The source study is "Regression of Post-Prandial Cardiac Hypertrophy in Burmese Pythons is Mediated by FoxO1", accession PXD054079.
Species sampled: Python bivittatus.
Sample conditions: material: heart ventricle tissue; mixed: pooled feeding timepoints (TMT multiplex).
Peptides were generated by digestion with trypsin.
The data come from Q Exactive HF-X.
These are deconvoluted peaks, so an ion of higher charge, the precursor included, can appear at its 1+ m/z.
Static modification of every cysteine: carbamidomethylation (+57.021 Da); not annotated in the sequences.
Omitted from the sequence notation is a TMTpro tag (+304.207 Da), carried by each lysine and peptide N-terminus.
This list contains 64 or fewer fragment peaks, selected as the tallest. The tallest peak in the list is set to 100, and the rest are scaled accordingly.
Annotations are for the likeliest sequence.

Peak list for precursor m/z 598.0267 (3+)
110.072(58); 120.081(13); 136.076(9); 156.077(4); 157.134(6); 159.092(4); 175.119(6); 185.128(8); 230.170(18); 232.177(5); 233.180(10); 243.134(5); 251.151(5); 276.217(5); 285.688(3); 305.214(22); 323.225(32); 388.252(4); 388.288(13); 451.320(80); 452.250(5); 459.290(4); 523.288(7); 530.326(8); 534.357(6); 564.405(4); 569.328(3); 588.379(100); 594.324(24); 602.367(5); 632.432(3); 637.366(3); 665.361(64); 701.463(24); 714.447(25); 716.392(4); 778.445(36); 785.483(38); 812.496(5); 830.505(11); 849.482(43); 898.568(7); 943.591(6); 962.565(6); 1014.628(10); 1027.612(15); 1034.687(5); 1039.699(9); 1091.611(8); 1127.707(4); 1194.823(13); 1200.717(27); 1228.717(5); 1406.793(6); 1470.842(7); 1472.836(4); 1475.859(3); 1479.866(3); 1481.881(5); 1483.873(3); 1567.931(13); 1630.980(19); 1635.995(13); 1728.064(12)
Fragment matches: 451.320 = y_1 | 588.379 = y_2 | 701.463 = y_3 | 830.505 = y_4 | 943.591 = y_5 | 1014.628 = y_6 | 1127.707 = y_7 | 452.250 = b_1 | 523.288 = b_2 | 594.324 = b_3 | 665.361 = b_4 | 778.445 = b_5 | 849.482 = b_6 | 962.565 = b_7 | 1091.611 = b_8 | 812.496 = y_4-H2O | 459.290 = b_2-CH4SO | 530.326 = b_3-CH4SO | 714.447 = b_5-CH4SO | 785.483 = b_6-CH4SO | 898.568 = b_7-CH4SO | 1027.612 = b_8-CH4SO | 637.366 = a_4 | 157.134 = internal AI-CO | 185.128 = internal AI | 243.134 = internal LE | 251.151 = internal LH | 110.072 = immonium H | 305.214 = intact tag
Proposed peptides:
* M[Oxidation]AAAIALELHK | 99%
Mods: oxidation on M1 | Elemental formula: C68[13C]14H140N16[15N]4O21S | Error: +0.5 ppm | Matched intensity: 68% | Cleavages seen: 10 of 10 | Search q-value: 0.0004 | From protein: Carboxypeptidase (SCPEP1, A0A9F3QU40) | Protein positions: 164-174 | Observed mass: 1791.058 Da